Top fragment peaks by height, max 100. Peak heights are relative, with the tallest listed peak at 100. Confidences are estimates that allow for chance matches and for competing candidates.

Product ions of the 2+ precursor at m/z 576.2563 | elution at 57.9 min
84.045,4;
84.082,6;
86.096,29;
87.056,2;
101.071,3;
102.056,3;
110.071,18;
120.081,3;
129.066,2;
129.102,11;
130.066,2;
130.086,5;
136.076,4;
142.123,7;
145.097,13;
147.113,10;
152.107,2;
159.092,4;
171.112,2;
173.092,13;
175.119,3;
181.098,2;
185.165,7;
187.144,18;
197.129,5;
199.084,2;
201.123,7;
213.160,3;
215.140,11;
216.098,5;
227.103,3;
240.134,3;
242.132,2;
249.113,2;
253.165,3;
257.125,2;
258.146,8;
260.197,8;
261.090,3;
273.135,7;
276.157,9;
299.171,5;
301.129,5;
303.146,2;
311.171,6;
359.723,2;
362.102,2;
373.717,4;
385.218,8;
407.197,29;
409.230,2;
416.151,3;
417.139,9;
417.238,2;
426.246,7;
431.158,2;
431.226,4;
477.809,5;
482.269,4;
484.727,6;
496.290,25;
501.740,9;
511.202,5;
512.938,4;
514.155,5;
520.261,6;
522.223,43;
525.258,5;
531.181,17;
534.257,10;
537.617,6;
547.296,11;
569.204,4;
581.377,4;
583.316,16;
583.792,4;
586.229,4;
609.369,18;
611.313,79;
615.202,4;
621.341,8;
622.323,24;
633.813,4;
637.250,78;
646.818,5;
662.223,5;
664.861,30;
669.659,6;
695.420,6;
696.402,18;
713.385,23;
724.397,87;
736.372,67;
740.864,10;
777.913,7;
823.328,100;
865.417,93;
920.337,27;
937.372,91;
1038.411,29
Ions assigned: 84.045 = E-18 immonium, 84.082 = K-17 immonium, 86.096 = L/I immonium, 87.056 = N immonium, 102.056 = E immonium, 129.102 = y1-18, 130.086 = y1-17, 147.113 = y1, 159.092 = W immonium, 187.144 = a2, 197.129 = b2-18, 215.140 = b2, 258.146 = y2-18, 276.157 = y2, 311.171 = b3-18, 362.102 = internal-DDM, 407.197 = y3, 417.139 = internal-WDD, 511.202 = y8-17(2+), 522.223 = y4, 531.181 = internal-NWDD, 637.250 = y5, 823.328 = y6, 920.337 = y7-17, 937.372 = y7, 1038.411 = y8
Best candidate: ITNWDDMEK
ID confidence: 99%
Could also be: n/a
Chemical formula: C49H74N12O18S
Error: +1.4 ppm
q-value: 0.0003
Specificity: one end was not made by the enzyme
Residues the ladder does not order: none

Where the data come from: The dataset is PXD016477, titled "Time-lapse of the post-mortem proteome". Sample source (organism): Mus musculus. Sample details: strain: CBB6F1; material: mandible (dentary); genotype: wild type; treatment: post-mortem at 21 °C; time: 24 h post-mortem. The enzyme used for digestion was trypsin. MS/MS acquired on Q Exactive.